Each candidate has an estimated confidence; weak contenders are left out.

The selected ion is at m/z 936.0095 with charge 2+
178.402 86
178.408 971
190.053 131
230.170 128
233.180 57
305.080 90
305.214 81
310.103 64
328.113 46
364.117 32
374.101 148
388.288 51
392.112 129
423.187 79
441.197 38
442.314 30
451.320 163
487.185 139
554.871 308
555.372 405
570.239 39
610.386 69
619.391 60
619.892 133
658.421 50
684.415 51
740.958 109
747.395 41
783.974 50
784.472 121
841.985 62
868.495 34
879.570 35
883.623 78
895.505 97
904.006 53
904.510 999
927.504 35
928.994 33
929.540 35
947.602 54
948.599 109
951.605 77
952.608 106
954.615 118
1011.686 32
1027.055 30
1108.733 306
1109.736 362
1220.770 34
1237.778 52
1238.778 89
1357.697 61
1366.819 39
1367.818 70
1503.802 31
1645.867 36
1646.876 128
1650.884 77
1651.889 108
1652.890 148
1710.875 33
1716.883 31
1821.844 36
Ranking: {"[Acetyl]-M[Oxidation]DSLEEPQK[TMTpro]K[TMTpro]": "very strong"}
Modifications: acetylation on the N-terminus, oxidation on M1, a TMTpro tag on K9 and a TMTpro tag on K10
Monoisotopic mass: 1870.0003 Da
Precursor mass error: +2.2 ppm
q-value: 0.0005
Protein match: Activating transcription factor 7-interacting protein 1 (ATF7IP, Q6VMQ6)
Order taken from the database: none
Ion assignments: [(451.320, "y1"), (883.623, "y2"), (1011.686, "y3"), (1108.733, "y4"), (1237.778, "y5"), (619.391, "y5^2"), (1366.819, "y6"), (783.974, "y8^2"), (190.053, "b1"), (305.080, "b2"), (392.112, "b3"), (610.386, "y5-H2O^2"), (328.113, "b3-CH4SO"), (374.101, "b3-H2O"), (441.197, "b4-CH4SO"), (487.185, "b4-H2O"), (570.239, "b5-CH4SO"), (364.117, "a3"), (904.006, "precursor-CH4SO^2"), (658.421, "internal-PQK[TMTpro]"), (305.214, "whole tag"), (1109.736, "y4 M+1")]

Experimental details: Sample organism: Homo sapiens. The protein sample was treated with trypsin for digestion. Setup: Orbitrap Fusion Lumos, HCD.